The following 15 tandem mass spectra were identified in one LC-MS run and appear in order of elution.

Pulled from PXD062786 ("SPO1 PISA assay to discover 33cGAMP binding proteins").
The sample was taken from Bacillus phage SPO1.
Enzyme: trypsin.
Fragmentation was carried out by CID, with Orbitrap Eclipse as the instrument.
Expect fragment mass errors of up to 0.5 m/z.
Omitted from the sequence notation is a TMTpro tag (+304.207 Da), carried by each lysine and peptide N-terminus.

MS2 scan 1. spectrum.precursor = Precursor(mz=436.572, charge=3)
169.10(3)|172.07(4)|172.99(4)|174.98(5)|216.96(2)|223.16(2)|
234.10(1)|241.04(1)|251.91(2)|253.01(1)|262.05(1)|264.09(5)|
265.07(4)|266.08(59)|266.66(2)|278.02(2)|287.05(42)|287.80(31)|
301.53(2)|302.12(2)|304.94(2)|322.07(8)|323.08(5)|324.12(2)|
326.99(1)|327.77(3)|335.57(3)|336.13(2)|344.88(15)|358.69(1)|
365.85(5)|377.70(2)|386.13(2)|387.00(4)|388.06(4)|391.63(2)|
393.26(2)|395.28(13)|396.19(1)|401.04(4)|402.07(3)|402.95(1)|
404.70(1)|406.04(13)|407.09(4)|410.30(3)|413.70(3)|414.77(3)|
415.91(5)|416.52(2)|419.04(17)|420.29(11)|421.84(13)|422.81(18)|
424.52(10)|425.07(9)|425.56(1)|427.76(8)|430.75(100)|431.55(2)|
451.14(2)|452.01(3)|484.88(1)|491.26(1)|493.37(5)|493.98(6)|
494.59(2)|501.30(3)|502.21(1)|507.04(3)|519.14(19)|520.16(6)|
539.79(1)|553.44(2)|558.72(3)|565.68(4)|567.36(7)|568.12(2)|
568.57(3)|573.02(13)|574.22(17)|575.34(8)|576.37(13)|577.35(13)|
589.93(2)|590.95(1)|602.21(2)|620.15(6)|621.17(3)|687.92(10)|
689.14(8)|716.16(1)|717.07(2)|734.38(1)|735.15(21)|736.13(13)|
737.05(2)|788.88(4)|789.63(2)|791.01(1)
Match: TLTDHNFR
Probability correct: 0.95
Modified residues: only the fixed ones
Monoisotopic mass: 1306.6954 Da
What each peak is: 174.98 y1; 287.05 y4^2+; 322.07 y2; 344.88 y5^2+; 395.28 y6^2+; 406.04 b1; 407.09 b1 13C; 419.04 y3-17; 430.75 prec-18^3+; 519.14 b2; 520.16 b2 13C; 573.02 y4; 602.21 b3-18; 620.15 b3; 621.17 b3 13C; 687.92 y5; 735.15 b4

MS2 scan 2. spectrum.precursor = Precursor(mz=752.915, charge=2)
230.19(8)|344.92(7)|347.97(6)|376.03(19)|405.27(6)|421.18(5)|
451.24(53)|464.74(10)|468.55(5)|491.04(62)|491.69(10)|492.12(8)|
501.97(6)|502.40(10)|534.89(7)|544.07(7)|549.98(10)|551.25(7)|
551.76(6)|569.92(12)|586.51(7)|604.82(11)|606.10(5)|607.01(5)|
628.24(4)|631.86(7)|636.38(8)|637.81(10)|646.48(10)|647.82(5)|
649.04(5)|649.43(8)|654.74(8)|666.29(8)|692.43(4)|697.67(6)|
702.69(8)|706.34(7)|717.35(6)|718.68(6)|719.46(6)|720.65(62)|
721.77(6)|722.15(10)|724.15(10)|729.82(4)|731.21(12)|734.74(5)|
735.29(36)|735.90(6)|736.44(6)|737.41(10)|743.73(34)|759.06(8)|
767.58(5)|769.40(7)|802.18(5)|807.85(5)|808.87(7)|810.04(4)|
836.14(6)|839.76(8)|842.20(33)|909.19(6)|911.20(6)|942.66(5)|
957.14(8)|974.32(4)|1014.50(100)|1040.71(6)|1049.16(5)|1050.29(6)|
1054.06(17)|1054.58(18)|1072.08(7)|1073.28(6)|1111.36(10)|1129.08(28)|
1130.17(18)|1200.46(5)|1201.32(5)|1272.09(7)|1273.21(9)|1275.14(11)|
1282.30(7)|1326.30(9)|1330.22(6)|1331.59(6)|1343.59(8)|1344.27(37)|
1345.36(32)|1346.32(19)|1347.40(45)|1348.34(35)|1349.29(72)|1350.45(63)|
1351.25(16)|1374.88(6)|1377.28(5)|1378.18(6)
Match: ADGGFSSQK
Probability correct: 0.85
Modified residues: only the fixed ones
Monoisotopic mass: 1503.8179 Da
What each peak is: 376.03 b1; 451.24 y1; 491.04 b2; 666.29 y3; 743.73 prec-18^2+; 1014.50 y7; 1054.58 b8; 1111.36 y8-18

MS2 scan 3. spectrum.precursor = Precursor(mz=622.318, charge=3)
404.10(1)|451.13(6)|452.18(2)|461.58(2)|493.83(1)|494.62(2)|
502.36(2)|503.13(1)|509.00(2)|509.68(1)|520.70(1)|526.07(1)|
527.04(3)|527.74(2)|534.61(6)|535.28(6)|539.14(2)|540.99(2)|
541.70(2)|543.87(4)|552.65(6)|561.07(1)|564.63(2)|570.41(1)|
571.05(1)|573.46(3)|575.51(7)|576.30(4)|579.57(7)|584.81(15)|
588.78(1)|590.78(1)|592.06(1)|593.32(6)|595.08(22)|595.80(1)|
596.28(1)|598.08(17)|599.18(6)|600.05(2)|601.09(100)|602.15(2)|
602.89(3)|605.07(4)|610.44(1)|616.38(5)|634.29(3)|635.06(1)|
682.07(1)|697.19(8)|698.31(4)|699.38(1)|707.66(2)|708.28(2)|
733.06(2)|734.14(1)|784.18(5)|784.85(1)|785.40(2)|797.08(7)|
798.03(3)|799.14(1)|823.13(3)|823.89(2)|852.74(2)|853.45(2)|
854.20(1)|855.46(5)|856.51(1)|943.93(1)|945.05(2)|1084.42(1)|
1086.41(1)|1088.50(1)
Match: TM[+15.9949]EDM[+15.9949]HSVFK
Probability correct: 0.99
Modified residues: oxidation on M2 and oxidation on M5
Monoisotopic mass: 1863.9356 Da
What each peak is: 451.13 y1; 452.18 y1 13C; 534.61 y6^2+; 540.99 b6^2+; 575.51 b7-18^2+; 584.81 b7^2+; 598.08 y2; 599.18 y2 13C; 634.29 b8^2+; 697.19 y3; 698.31 y3 13C; 784.18 y4; 797.08 b4; 798.03 b4 13C

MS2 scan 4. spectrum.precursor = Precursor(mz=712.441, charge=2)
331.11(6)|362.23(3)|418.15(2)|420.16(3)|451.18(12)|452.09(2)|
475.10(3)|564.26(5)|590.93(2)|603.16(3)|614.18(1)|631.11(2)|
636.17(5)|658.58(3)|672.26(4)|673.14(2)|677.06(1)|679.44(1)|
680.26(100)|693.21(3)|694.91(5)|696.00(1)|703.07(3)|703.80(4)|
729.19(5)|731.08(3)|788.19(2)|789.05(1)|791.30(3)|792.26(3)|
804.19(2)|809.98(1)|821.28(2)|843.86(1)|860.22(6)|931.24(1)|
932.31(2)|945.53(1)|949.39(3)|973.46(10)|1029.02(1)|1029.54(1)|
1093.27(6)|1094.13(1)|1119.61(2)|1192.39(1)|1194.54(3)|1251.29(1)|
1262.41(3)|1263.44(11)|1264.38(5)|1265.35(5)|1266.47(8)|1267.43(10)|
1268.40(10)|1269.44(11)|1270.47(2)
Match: GIQQEIK
Probability correct: 0.99
Modified residues: only the fixed ones
Monoisotopic mass: 1422.8692 Da
What each peak is: 362.23 b1; 451.18 y1; 452.09 y1 13C; 564.26 y2; 603.16 b3; 693.21 y3; 731.08 b4; 821.28 y4; 860.22 b5; 932.31 y5-17; 949.39 y5; 973.46 b6

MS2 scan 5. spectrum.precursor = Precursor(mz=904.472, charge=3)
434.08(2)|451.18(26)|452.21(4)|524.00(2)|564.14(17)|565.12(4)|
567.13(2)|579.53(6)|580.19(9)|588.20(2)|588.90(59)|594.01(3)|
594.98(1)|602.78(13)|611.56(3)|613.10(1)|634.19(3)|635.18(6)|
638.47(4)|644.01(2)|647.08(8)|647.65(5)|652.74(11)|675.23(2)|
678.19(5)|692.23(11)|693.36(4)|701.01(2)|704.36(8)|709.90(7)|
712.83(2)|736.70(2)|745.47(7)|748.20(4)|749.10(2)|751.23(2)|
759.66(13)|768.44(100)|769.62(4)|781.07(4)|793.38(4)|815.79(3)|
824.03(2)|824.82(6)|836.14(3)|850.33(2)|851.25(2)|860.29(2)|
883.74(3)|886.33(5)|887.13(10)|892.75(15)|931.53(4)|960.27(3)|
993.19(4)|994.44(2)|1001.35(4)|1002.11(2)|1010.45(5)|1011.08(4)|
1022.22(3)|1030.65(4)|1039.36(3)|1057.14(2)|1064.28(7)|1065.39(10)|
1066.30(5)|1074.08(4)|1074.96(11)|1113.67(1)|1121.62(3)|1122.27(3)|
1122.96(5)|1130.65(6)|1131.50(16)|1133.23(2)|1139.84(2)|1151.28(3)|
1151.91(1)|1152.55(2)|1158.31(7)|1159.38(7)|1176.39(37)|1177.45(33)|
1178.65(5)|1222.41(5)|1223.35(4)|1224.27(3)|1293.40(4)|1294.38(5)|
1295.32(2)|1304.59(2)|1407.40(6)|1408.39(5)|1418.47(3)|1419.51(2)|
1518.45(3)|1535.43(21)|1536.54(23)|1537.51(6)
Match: ESLNSGTASAANQPGDGGTGALK
Probability correct: 0.99
Modified residues: only the fixed ones
Monoisotopic mass: 2710.4019 Da
What each peak is: 451.18 y1; 452.21 y1 13C; 564.14 y2; 565.12 y2 13C; 588.90 y10^2+; 634.19 b3; 635.18 y3; 652.74 y11^2+; 692.23 y4; 693.36 y4 13C; 709.90 y12^2+; 748.20 b4; 749.10 b4 13C; 759.66 b13-18^2+ or b13-17^2+; 768.44 b13^2+; 793.38 y5; 850.33 y6; 993.19 b7; 1022.22 y8; 1064.28 b8; 1065.39 b21-18^2+; 1074.96 b21^2+; 1151.28 b9; 1176.39 y10; 1177.45 y10 13C; 1222.41 b10; 1223.35 b10 13C; 1293.40 b11; 1407.40 b12; 1408.39 b12 13C; 1418.47 y12; 1419.51 y12 13C; 1535.43 b13; 1536.54 b13 13C

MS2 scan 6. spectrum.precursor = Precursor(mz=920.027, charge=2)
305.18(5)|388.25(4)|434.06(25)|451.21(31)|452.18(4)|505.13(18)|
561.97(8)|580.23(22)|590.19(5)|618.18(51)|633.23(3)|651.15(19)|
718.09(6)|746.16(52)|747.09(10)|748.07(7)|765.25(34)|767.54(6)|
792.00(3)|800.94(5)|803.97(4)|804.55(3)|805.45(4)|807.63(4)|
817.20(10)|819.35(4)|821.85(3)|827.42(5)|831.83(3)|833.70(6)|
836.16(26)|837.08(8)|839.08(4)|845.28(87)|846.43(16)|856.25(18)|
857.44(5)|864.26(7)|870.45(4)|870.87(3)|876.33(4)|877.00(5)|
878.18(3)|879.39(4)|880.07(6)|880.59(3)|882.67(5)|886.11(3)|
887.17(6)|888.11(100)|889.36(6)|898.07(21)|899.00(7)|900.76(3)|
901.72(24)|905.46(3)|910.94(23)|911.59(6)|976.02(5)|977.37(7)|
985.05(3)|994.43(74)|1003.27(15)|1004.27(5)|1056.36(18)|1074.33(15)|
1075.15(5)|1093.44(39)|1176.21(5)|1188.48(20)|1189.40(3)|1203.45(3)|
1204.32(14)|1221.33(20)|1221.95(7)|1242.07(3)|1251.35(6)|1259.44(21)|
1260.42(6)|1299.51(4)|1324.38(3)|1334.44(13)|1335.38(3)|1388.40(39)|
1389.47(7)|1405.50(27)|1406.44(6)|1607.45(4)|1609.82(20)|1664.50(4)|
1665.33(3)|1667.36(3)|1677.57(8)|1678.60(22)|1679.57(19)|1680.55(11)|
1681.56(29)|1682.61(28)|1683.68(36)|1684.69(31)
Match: EALQVASANAEK
Probability correct: 0.99
Modified residues: only the fixed ones
Monoisotopic mass: 1838.0395 Da
What each peak is: 434.06 b1; 451.21 y1; 452.18 y1 13C; 505.13 b2; 580.23 y2; 590.19 a3; 618.18 b3; 633.23 y3-18; 651.15 y3; 746.16 b4; 747.09 b4 13C; 765.25 y4; 817.20 a5; 819.35 y5-17; 827.42 b5-18; 836.16 y5; 837.08 y5 13C; 845.28 b5; 846.43 b5 13C; 905.46 y6-18; 910.94 prec-18^2+; 977.37 y7-17; 994.43 y7; 1003.27 b7; 1004.27 b7 13C; 1056.36 b8-18; 1074.33 b8; 1075.15 b8 13C; 1093.44 y8; 1188.48 b9; 1189.40 b9 13C; 1203.45 y9-18; 1204.32 y9-17; 1221.33 y9; 1259.44 b10; 1260.42 b10 13C; 1334.44 y10; 1335.38 y10 13C; 1388.40 b11; 1389.47 b11 13C; 1405.50 y11; 1406.44 y11 13C

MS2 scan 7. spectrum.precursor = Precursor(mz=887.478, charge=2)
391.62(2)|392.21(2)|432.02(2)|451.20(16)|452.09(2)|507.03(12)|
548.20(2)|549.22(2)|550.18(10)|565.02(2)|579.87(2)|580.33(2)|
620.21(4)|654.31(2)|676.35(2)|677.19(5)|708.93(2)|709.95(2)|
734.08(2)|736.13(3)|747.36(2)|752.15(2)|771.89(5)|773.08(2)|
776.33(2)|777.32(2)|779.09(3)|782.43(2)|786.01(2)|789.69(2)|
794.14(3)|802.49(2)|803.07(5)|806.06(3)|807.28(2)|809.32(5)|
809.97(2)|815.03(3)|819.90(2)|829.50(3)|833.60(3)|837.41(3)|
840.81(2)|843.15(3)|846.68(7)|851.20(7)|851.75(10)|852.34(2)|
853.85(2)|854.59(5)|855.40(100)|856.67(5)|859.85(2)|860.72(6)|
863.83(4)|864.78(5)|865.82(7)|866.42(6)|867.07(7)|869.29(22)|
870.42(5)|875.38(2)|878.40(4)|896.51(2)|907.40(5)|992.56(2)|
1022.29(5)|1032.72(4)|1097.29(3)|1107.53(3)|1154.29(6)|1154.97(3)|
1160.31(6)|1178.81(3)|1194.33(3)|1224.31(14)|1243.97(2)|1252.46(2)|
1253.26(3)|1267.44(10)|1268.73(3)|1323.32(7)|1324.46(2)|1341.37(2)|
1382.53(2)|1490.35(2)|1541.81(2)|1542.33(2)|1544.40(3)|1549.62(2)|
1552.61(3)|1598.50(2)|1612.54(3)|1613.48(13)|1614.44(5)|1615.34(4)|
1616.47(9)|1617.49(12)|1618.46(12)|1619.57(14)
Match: SDIGPSGFEEK
Probability correct: 0.90
Modified residues: only the fixed ones
Monoisotopic mass: 1772.9442 Da
What each peak is: 392.21 b1; 451.20 y1; 452.09 y1 13C; 507.03 b2; 580.33 y2; 620.21 b3; 677.19 b4; 843.15 b6-18; 1097.29 y7; 1154.29 y8; 1194.33 b9; 1267.44 y9; 1323.32 b10; 1324.46 b10 13C; 1382.53 y10

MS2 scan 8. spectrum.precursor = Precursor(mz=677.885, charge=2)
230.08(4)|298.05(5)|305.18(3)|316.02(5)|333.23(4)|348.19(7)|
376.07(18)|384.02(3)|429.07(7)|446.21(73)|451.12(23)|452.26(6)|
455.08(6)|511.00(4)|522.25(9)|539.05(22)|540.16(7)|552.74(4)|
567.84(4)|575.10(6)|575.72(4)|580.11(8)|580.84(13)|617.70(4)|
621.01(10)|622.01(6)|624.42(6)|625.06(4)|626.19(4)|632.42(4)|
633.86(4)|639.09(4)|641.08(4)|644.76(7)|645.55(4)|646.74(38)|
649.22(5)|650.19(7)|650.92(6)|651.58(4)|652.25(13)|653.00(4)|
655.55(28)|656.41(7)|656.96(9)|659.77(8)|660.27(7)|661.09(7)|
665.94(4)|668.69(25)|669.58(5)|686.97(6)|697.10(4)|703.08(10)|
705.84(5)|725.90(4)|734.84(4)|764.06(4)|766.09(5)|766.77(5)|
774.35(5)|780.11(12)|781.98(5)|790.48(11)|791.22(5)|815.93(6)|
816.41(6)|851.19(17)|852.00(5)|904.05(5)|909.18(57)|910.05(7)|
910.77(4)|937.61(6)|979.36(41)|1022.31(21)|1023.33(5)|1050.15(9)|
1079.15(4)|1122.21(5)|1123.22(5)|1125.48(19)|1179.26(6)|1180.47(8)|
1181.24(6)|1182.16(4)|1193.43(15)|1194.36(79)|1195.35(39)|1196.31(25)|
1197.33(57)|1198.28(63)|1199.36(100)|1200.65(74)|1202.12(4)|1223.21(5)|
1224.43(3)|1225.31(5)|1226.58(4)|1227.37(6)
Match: AYLQELGTR
Probability correct: 0.99
Modified residues: only the fixed ones
Monoisotopic mass: 1353.7577 Da
What each peak is: 316.02 y3-17; 348.19 a1; 376.07 b1; 429.07 y4-17; 446.21 y4; 539.05 b2; 540.16 b2 13C; 575.10 y5; 652.25 b3; 668.69 prec-18^2+; 703.08 y6; 780.11 b4; 909.18 b5; 910.05 b5 13C; 979.36 y8; 1022.31 b6; 1023.33 b6 13C; 1180.47 b8

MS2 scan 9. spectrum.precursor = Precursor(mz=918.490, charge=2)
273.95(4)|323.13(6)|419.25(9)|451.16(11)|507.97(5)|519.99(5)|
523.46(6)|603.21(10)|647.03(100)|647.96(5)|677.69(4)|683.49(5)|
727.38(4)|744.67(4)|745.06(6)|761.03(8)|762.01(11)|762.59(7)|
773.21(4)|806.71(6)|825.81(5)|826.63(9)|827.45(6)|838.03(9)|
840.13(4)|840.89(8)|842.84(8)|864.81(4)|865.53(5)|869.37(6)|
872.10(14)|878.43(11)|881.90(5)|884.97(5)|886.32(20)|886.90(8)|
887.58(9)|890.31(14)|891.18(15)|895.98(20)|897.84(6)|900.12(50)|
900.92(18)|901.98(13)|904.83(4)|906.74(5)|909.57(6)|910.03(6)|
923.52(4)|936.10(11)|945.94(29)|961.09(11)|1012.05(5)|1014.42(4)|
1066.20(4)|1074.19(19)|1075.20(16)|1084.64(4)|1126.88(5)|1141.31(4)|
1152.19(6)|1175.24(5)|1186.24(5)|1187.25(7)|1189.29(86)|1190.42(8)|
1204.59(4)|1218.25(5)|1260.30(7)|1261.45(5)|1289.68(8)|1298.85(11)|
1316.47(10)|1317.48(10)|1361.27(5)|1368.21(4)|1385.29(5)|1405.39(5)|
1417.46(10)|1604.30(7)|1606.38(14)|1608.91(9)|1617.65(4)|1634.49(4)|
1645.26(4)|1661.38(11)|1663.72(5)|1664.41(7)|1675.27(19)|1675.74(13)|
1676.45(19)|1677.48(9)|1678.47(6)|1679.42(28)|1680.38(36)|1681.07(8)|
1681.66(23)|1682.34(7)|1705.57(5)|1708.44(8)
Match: NTLQEAIDAGGSTVR
Probability correct: 0.99
Modified residues: only the fixed ones
Monoisotopic mass: 1834.9709 Da
What each peak is: 273.95 y2; 519.99 b2; 647.03 y7; 647.96 y7 13C; 745.06 y8-17; 761.03 b4; 762.01 y8; 872.10 b5-18; 890.31 b5; 961.09 b6; 1074.19 b7; 1186.24 y12-17; 1189.29 b8; 1190.42 b8 13C; 1260.30 b9; 1261.45 b9 13C; 1316.47 y13; 1317.48 b10; 1417.46 y14; 1661.38 b14

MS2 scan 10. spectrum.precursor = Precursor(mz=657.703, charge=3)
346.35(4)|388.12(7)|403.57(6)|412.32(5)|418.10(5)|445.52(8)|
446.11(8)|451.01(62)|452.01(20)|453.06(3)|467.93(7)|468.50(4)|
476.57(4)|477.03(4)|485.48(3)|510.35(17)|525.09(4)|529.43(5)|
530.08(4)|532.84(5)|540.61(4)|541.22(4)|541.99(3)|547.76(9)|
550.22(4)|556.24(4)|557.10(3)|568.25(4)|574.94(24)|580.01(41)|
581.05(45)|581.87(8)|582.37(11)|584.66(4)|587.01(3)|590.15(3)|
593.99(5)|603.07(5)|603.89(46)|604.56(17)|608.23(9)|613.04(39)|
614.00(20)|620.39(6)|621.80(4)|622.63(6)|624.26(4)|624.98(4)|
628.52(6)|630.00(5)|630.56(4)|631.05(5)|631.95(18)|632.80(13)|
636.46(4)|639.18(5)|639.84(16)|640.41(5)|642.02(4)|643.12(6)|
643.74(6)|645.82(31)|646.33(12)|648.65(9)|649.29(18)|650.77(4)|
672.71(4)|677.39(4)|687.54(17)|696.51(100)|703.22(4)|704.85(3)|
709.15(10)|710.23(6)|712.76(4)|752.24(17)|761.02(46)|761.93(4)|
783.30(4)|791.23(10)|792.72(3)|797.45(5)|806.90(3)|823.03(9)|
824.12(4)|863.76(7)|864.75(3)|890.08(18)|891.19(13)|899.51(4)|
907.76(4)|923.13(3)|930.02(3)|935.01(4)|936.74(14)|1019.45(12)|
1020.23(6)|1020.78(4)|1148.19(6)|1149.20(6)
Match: YIPLVEENEEK
Probability correct: 0.99
Modified residues: only the fixed ones
Monoisotopic mass: 1970.0858 Da
Species: Bacillus phage
What each peak is: 446.11 b5^2+; 451.01 y1; 452.01 y1 13C; 510.35 b6^2+; 574.94 b7^2+; 580.01 y2; 581.05 b2; 581.87 b2 13C; 631.95 b8^2+; 696.51 b9^2+; 709.15 y3; 710.23 y3 13C; 752.24 y10^2+; 761.02 b10^2+; 791.23 b4; 823.03 y4; 824.12 y4 13C; 1019.45 b6

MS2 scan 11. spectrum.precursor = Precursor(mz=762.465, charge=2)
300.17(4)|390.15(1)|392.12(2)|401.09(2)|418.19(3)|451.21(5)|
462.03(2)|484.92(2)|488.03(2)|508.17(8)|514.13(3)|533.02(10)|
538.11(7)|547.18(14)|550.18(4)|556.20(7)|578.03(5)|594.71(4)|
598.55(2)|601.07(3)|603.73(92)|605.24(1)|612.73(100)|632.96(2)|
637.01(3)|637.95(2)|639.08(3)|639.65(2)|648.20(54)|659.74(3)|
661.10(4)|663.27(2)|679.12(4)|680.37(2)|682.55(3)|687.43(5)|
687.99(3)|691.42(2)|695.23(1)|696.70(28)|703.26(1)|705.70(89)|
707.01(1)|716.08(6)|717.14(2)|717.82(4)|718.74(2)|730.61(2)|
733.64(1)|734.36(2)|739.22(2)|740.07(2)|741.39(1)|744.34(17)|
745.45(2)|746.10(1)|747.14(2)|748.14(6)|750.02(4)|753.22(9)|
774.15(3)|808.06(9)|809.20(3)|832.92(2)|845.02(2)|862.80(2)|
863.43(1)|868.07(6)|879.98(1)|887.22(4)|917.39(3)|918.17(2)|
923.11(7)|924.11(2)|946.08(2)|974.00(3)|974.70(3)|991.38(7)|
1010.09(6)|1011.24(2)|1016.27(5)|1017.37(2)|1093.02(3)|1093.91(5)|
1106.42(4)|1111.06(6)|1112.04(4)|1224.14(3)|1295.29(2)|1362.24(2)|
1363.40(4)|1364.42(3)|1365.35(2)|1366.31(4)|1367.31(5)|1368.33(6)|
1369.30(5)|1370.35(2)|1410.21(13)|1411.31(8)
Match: LDQILEGK
Probability correct: 0.90
Modified residues: only the fixed ones
Monoisotopic mass: 1522.9216 Da
What each peak is: 418.19 b1; 451.21 y1; 508.17 y2; 533.02 b2; 661.10 b3; 753.22 prec-18^2+; 774.15 b4; 887.22 b5; 991.38 y6; 1016.27 b6; 1017.37 b6 13C; 1106.42 y7

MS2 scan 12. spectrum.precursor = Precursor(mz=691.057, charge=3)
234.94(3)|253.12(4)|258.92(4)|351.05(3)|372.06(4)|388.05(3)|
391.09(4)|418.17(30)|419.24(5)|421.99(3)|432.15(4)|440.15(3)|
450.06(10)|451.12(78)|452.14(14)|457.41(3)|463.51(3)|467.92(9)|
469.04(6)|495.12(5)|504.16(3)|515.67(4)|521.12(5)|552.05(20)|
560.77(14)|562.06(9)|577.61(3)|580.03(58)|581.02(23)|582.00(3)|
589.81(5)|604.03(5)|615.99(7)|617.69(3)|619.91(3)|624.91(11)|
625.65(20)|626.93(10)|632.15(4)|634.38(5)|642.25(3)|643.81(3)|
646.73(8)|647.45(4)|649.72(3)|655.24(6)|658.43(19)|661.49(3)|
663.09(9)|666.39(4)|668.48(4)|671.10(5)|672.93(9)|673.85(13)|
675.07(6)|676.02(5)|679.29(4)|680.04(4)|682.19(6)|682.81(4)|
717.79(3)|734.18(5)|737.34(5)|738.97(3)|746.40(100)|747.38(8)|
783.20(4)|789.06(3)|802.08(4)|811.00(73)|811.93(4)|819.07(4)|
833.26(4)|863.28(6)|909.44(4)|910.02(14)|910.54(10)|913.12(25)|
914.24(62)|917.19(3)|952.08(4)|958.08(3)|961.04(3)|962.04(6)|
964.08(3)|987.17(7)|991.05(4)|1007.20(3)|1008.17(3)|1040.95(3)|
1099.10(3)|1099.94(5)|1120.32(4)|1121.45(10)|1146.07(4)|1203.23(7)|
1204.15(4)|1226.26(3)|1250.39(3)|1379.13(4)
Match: LPQYNSLEELEK
Probability correct: 0.98
Modified residues: only the fixed ones
Monoisotopic mass: 2070.1494 Da
What each peak is: 418.17 b1; 419.24 b1 13C; 451.12 y1; 452.14 y1 13C; 560.77 b7^2+; 562.06 y2-18; 580.03 y2; 581.02 y2 13C; 625.65 b8^2+; 746.40 b10^2+; 811.00 b11^2+

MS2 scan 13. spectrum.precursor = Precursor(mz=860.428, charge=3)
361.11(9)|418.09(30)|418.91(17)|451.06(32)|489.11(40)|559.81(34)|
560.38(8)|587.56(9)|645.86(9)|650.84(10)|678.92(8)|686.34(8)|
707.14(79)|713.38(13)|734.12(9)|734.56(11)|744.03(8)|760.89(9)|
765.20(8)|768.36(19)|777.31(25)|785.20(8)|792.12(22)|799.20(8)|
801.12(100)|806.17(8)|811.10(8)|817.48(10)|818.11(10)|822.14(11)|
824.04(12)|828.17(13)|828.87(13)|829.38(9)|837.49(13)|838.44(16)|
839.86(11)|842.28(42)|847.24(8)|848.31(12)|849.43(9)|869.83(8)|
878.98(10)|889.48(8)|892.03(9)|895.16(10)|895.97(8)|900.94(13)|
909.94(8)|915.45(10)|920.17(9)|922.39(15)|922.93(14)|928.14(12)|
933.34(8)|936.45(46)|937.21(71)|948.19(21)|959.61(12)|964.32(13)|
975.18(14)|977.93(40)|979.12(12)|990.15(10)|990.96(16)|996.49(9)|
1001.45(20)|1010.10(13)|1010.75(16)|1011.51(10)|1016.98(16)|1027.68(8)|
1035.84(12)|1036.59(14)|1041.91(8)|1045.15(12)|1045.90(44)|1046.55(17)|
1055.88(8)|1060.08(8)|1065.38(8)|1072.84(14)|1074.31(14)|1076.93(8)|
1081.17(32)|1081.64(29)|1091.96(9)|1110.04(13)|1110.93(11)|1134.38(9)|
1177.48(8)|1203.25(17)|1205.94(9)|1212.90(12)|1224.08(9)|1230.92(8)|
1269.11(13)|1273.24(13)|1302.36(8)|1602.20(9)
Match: ISAAYGDYQTNIDGVFAAGDAR
Probability correct: 0.99
Modified residues: only the fixed ones
Monoisotopic mass: 2578.2624 Da
What each peak is: 361.11 y3; 418.09 b1 or y4; 489.11 y5; 707.14 y7; 799.20 y15^2+; 801.12 b12^2+; 806.17 y8; 937.21 b15^2+; 964.32 b7-18; 1001.45 b16-18^2+; 1045.90 b17^2+; 1081.17 y21^2+ or b18^2+; 1110.04 b19^2+

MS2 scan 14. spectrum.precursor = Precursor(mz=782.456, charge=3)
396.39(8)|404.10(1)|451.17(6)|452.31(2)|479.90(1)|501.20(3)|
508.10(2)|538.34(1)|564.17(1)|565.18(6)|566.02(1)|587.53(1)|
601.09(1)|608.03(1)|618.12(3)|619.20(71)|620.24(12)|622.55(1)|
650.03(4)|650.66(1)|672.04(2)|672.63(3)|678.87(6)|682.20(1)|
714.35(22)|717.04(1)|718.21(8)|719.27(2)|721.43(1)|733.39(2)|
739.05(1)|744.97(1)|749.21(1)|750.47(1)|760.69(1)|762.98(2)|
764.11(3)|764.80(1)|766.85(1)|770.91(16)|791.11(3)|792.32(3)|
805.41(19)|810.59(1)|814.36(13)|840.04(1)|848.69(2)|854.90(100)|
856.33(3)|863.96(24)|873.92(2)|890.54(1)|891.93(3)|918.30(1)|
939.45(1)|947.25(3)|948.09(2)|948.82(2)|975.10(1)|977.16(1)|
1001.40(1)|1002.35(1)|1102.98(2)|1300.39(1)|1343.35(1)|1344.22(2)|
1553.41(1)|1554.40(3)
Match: VPQEEALDIGAISVPAK
Probability correct: 0.90
Modified residues: only the fixed ones
Monoisotopic mass: 2344.3499 Da
What each peak is: 451.17 y1; 452.31 y1 13C; 501.20 b2; 619.20 y3; 620.24 y3 13C; 678.87 b10^2+; 714.35 b11^2+; 718.21 y4; 719.27 y4 13C; 770.91 b12^2+; 805.41 y5; 814.36 b13^2+; 854.90 b14-18^2+; 863.96 b14^2+

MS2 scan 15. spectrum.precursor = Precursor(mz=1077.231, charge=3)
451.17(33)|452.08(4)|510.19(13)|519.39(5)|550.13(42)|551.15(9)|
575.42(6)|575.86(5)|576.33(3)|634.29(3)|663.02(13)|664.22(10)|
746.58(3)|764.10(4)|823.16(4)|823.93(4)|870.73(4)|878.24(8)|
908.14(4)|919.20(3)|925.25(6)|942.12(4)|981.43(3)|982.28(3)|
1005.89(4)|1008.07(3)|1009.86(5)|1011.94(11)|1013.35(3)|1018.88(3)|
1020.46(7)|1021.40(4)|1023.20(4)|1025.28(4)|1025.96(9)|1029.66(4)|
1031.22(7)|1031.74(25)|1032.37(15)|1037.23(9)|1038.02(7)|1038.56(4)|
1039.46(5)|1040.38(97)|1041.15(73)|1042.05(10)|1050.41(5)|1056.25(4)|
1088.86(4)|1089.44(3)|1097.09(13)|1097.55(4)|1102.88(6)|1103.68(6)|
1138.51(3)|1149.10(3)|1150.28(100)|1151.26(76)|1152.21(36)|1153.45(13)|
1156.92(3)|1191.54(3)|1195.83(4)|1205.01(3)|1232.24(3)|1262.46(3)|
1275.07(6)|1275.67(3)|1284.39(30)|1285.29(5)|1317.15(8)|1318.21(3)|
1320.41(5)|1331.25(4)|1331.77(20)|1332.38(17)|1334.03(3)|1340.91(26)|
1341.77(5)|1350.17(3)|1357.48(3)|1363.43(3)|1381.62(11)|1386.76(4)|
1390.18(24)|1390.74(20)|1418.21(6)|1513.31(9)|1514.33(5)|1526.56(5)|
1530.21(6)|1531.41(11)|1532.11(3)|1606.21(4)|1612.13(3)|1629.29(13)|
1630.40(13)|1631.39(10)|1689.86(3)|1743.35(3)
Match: EM[+15.9949]ELTLIPDQDTQEQIM[+15.9949]NTIVK
Probability correct: 0.99
Modified residues: oxidation on M2 and oxidation on M17
Monoisotopic mass: 3228.6755 Da
What each peak is: 451.17 y1; 452.08 y1 13C; 550.13 y2; 551.15 y2 13C; 663.02 y3; 823.16 b4; 878.24 y5; 1025.28 y6; 1031.74 y15-17^2+ or y15-18^2+; 1037.23 b6; 1040.38 y15^2+; 1097.09 y16^2+; 1102.88 b16^2+; 1138.51 y7; 1150.28 b7; 1151.26 b7 13C; 1284.39 b19^2+; 1340.91 b20^2+; 1381.62 b21-17^2+ or b21-18^2+; 1390.18 b21^2+